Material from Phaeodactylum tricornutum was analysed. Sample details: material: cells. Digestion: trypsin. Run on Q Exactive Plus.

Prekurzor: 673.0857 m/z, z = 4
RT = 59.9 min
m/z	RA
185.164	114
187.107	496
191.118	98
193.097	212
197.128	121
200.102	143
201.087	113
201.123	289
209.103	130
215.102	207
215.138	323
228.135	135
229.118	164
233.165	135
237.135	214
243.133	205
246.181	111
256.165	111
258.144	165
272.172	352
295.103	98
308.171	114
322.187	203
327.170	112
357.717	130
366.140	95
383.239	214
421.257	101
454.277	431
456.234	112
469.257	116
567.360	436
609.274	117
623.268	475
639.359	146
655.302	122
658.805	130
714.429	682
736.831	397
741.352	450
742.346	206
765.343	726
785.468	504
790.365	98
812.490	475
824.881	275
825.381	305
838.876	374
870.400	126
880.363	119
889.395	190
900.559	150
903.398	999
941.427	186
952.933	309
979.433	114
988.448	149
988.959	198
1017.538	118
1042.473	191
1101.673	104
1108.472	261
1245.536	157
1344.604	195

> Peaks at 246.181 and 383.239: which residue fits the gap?
The match is histidine (H): gap 137.058, residue mass 137.059.

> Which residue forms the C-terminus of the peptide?
That is lysine (K).

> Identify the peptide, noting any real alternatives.
GYC[Carbamidomethyl]DRIDVEHVQGFEVAFLAHVK
Posterior probability: 99%

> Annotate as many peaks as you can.
187.107: int(DV-CO), 193.097: a2, 201.123: int(ID-CO), 209.103: int(AH), 215.102: int(DV), 228.135: int(VQ), 229.118: int(ID), 237.135: int(HV), 246.181: y2, 308.171: int(AHV), 322.187: int(LAH), 357.717: y6(2+), 383.239: y3, 421.257: int(LAHV), 454.277: y4, 469.257: int(FLAH), 567.360: y5, 623.268: b10(2+), 714.429: y6, 736.831: b12(2+), 765.343: b6, 785.468: y7, 838.876: b14(2+), 880.363: b7, 903.398: b15(2+), 952.933: b16(2+), 979.433: b8, 988.448: b17(2+), 988.959: b17(2+) isotope, 1108.472: b9, 1245.536: b10, 1344.604: b11